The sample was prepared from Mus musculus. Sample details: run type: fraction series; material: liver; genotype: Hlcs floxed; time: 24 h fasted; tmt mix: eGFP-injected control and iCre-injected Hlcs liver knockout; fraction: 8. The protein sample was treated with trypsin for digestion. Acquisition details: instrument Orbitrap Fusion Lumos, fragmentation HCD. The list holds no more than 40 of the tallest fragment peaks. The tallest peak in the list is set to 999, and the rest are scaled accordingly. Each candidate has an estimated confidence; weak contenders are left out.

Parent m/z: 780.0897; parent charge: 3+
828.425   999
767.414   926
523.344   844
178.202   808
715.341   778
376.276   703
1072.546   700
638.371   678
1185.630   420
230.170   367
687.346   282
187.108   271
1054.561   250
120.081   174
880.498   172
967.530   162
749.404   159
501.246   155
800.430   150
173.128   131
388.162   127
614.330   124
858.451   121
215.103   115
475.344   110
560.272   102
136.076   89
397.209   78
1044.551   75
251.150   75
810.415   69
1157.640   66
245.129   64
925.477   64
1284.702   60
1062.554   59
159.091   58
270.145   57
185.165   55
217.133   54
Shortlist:
#1 DVLSYHIPFLVSSIEDFK(tmt) | 99%
Molecular formula: C108[13C]4H169N22[15N]O31; Mass error: +0.6 ppm; Measured neutral mass: 2337.247 Da; Order not shown by the fragments: D1-V2, L3-H6
Peak assignments:
828.425   999 <b7>
767.414   926 <y4>
523.344   844 <y2>
178.202   808 <?>
715.341   778 <b6>
376.276   703 <y1>
1072.546   700 <b9>
638.371   678 <y3>
1185.630   420 <b10>
230.170   367 <whole tag>
687.346   282 <a6>
187.108   271 <a2>
1054.561   250 <y7>
120.081   174 <F immonium>
880.498   172 <y5>
967.530   162 <y6>
749.404   159 <y4-H2O>
501.246   155 <internal LSYH>
800.430   150 <a7>
173.128   131 <?>
388.162   127 <internal SYH>
614.330   124 <?>
858.451   121 <?>
215.103   115 <b2>
475.344   110 <?>
560.272   102 <b5-H2O>
136.076   89 <Y immonium>
397.209   78 <b4-H2O>
1044.551   75 <a9>
251.150   75 <internal HI>
810.415   69 <b7-H2O>
1157.640   66 <a10>
245.129   64 <internal PF>
925.477   64 <b8>
1284.702   60 <b11>
1062.554   59 <?>
159.091   58 <?>
270.145   57 <?>
185.165   55 <?>
217.133   54 <internal PF-CO>